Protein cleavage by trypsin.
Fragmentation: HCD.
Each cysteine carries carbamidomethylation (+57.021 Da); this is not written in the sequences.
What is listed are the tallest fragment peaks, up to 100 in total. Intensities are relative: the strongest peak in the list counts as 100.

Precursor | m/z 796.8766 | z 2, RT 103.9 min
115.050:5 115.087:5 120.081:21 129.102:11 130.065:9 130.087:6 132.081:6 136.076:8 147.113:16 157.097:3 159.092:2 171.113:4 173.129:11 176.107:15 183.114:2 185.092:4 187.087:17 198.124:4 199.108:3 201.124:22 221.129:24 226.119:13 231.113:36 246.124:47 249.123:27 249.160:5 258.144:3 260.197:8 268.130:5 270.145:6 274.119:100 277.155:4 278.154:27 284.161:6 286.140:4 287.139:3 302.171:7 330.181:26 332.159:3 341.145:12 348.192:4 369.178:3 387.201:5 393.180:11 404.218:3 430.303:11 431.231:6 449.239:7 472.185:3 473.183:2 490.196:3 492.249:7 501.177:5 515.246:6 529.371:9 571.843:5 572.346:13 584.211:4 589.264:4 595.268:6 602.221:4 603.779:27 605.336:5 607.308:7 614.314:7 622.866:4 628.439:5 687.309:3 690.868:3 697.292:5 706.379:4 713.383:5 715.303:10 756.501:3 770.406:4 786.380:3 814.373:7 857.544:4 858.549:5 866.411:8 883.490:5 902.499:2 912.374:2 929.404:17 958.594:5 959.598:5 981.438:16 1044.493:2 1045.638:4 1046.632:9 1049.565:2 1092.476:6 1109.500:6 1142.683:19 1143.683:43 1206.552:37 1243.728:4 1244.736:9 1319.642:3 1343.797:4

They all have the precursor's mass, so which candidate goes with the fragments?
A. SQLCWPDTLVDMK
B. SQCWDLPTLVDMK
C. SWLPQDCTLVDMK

SWLPQDCTLVDMK, option C.

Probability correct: 99%
Annotated peaks: 147.113 = y1; 278.154 = y2; 393.180 = y3; 492.249 = y4; 605.336 = y5; 706.379 = y6; 866.411 = y7; 981.438 = y8; 1109.500 = y9; 1206.552 = y10; 603.779 = y10++; 1319.642 = y11; 274.119 = b2; 387.201 = b3; 129.102 = y1-H2O; 130.087 = y1-NH3; 1092.476 = y9-NH3; 595.268 = y10-NH3++; 246.124 = a2; 341.145 = PQD internal; 490.196 = DCTL internal; 501.177 = PQDC internal; 602.221 = PQDCT internal; 715.303 = PQDCTL internal; 159.092 = immonium W
Looks chimeric with: FTVTPSTTQVVGILK (2+), giving 249.123 = b2; 260.197 = y2; 348.192 = b3; 430.303 = y4; 449.239 = b4; 529.371 = y5; 628.439 = y6; 756.501 = y7; 857.544 = y8; 958.594 = y9; 1142.683 = y11; 1243.728 = y12